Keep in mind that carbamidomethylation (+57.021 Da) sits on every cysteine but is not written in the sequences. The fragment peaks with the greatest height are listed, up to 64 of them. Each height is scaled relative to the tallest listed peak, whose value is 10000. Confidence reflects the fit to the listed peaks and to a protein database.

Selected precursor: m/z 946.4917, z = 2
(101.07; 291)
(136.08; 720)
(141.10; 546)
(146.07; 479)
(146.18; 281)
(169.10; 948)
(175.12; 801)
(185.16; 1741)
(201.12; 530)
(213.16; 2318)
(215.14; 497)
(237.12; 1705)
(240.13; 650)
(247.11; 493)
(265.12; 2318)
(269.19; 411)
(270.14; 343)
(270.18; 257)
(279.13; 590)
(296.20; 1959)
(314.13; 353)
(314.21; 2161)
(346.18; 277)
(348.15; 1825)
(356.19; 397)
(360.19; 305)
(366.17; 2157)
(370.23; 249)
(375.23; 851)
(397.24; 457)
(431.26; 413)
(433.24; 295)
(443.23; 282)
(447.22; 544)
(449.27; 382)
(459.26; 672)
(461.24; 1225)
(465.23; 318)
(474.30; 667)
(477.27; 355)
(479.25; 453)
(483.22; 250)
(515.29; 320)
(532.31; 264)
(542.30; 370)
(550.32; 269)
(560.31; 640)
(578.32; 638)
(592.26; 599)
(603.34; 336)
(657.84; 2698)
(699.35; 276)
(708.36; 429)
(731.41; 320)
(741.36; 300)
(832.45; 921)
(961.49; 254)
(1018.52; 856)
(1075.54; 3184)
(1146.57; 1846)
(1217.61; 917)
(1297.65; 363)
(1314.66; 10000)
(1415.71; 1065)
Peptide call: LVTYTPAAGGETQEVTVR, probability 99%
Share of listed intensity explained: 84%
Source protein: Collagen alpha-1(XII) chain (Col12a1, Q60847)
Position in protein: 845-862
Species: Mus musculus
Measured neutral mass: 1890.969 Da
Specificity: one end was not made by the enzyme
Fragment matches: 175.12 -> y1, 375.23 -> y3, 474.30 -> y4, 603.34 -> y5, 731.41 -> y6, 832.45 -> y7, 961.49 -> y8, 1018.52 -> y9, 1075.54 -> y10, 1146.57 -> y11, 1217.61 -> y12, 1314.66 -> y13, 657.84 -> y13++, 1415.71 -> y14, 708.36 -> y14++, 213.16 -> b2, 314.21 -> b3, 477.27 -> b4, 578.32 -> b5, 1297.65 -> y13-NH3, 699.35 -> y14-H2O++, 296.20 -> b3-H2O, 459.26 -> b4-H2O, 560.31 -> b5-H2O, 185.16 -> a2, 449.27 -> a4, 550.32 -> a5, 141.10 -> internal PA-CO, 169.10 -> internal PA, 201.12 -> internal VT, 237.12 -> internal TY-CO, 240.13 -> internal PAA, 247.11 -> internal TY-H2O, 265.12 -> internal TY, 270.14 -> internal TPA, 348.15 -> internal TYT-H2O, 366.17 -> internal TYT, 465.23 -> internal VTYT, 483.22 -> internal PAAGGE, 101.07 -> imm. Q, 136.08 -> imm. Y

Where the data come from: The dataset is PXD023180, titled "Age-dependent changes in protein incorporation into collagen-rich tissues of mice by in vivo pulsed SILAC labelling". The specimen is from Mus musculus. Sample details: treatment: pulsed SILAC heavy lysine diet. The sample was digested using trypsin. The data were collected using HCD fragmentation.